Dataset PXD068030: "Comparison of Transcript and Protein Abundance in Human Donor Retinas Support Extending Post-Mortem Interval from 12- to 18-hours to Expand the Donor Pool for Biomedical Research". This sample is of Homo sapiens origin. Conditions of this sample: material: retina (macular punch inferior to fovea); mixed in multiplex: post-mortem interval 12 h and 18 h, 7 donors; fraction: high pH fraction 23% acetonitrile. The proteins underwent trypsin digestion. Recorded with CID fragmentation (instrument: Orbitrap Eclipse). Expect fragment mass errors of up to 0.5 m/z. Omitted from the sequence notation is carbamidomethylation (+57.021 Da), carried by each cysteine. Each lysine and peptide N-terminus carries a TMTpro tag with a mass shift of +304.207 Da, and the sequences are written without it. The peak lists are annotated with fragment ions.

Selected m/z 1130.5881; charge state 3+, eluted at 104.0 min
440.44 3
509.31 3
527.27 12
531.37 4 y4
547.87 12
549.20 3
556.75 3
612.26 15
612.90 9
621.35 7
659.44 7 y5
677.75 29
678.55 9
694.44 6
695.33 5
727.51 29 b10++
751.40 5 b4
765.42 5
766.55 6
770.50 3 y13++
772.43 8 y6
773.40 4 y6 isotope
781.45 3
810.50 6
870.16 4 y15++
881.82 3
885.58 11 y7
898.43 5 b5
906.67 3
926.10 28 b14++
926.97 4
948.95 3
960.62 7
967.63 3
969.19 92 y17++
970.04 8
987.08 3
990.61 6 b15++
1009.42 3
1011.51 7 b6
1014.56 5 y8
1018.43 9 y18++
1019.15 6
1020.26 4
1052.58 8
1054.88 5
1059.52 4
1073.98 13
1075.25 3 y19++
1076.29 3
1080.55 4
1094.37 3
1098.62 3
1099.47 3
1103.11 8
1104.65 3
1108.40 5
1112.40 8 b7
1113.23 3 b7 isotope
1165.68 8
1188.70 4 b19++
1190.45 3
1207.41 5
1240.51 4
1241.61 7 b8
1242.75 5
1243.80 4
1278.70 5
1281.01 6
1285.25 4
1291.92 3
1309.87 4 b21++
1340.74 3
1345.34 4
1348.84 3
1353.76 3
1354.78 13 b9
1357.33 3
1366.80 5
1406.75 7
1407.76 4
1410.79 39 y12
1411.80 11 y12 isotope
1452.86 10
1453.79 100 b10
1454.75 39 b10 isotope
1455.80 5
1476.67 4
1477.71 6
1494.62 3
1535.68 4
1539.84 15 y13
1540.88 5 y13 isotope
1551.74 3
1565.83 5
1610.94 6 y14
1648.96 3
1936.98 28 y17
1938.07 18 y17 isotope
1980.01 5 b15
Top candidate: VMSEM(ox)LTELVPTQAEPADLELLQELNR
Reliability: 0.80
Runners-up: VM(ox)SEMLTELVPTQAEPADLELLQELNR (0.15)
Protein: Target of Myb1 membrane trafficking protein (TOM1, O60784)
Location: 233-259
Measured neutral mass: 3388.742 Da